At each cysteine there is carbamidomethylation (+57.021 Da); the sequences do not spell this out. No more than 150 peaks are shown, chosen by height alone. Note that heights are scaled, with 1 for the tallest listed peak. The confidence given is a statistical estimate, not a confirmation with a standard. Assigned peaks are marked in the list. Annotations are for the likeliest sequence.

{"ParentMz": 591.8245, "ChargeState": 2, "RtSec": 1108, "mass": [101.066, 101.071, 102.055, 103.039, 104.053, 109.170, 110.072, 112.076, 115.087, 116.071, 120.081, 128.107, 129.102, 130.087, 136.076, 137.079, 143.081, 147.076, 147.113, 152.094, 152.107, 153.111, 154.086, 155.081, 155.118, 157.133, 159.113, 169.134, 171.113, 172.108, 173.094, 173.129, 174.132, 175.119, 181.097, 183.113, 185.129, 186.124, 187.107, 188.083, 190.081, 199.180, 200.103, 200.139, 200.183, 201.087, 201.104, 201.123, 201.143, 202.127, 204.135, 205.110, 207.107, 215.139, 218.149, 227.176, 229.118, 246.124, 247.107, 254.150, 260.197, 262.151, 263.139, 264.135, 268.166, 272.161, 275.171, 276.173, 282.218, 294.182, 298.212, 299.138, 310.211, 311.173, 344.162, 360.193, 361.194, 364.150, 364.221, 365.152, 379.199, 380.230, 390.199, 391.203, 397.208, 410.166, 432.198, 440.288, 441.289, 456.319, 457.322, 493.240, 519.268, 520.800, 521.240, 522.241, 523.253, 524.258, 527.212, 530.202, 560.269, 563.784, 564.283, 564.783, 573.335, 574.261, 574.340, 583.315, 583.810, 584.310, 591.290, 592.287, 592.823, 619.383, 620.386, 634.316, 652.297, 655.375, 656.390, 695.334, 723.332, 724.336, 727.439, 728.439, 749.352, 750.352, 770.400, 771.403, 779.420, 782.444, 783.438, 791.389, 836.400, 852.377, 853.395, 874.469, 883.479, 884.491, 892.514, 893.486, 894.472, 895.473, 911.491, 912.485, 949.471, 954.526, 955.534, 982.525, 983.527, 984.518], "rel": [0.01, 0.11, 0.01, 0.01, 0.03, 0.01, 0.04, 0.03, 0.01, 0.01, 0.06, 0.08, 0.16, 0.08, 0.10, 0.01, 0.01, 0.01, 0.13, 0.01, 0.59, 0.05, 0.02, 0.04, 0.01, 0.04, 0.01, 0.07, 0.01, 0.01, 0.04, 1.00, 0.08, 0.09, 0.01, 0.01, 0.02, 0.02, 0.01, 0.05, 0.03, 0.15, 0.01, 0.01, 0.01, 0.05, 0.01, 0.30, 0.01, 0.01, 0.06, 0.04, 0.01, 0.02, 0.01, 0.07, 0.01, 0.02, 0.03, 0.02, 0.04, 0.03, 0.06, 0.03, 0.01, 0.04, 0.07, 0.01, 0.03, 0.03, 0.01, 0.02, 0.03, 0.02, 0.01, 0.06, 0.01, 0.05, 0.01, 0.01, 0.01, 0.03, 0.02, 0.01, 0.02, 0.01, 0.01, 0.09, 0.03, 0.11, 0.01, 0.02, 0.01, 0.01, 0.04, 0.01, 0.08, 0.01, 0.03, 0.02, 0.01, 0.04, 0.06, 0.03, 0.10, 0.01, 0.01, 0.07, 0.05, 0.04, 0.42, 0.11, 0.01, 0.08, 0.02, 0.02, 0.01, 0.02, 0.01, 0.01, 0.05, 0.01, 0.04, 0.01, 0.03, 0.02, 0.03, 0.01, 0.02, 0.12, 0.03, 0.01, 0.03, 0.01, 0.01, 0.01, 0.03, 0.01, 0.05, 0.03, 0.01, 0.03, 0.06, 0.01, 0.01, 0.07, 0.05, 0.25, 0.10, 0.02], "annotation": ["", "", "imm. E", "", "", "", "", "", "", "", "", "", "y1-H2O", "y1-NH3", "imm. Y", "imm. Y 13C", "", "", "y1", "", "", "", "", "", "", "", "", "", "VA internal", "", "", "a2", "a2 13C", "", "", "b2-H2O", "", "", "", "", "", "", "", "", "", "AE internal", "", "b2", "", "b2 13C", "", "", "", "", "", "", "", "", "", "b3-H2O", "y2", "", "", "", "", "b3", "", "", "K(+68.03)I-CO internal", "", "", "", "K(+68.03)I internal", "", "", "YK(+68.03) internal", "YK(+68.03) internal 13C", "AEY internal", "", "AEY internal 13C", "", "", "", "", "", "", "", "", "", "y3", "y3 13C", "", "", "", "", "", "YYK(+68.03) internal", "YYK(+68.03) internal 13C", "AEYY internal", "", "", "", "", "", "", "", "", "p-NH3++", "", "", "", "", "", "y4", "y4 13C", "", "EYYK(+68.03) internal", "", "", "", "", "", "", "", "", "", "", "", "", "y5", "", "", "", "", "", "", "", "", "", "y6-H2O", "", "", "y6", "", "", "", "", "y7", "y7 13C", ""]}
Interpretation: TVAEYYK(+68.03)IK
Reliability: near certain, 99%
Mods: crotonylation on K7 | Theoretical neutral mass: 1181.6332 Da | Precursor mass error: +1.0 ppm | Share of listed intensity explained: 43% | Backbone bonds with an ion: 7 of 8 | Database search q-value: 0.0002 | Source protein: Chromosomal replication initiator protein DnaA (dnaA, Q8XBZ3) | Residues: 382-390

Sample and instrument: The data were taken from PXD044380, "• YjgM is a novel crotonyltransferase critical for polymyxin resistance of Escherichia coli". Derived from Escherichia coli. Sample conditions: material: whole-cell protein; genotype: wild type; extract: crotonyl-lysine peptide enrichment. The protein sample was treated with trypsin for digestion. Instrument: Q Exactive; fragmentation: HCD.